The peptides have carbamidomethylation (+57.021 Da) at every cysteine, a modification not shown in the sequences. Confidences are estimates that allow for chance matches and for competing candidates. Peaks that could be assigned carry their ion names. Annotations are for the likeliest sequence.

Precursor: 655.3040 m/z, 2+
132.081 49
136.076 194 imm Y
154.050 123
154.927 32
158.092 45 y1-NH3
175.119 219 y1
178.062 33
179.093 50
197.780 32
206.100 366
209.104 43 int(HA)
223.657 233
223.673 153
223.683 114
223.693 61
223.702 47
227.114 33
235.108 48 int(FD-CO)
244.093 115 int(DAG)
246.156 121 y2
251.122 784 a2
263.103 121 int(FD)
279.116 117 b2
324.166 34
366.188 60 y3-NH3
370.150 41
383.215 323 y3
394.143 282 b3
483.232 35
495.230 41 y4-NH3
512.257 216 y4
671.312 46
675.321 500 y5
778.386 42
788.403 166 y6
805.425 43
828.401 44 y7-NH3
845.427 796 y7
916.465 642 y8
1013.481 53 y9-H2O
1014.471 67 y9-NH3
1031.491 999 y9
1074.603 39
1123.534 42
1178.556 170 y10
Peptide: MFDAGLYEHAR (prob. 99%)
Elemental formula: C58H84N16O17S
Error: +1.0 ppm
Matched intensity: 79%
Cleavages seen: 10 of 10
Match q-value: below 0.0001
Organism: Cajanus cajan
Stretches of unproven order: none

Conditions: The sample comes from Cajanus cajan. The sample: material: leaf. Protease used: trypsin. Analysis was carried out on Q Exactive HF.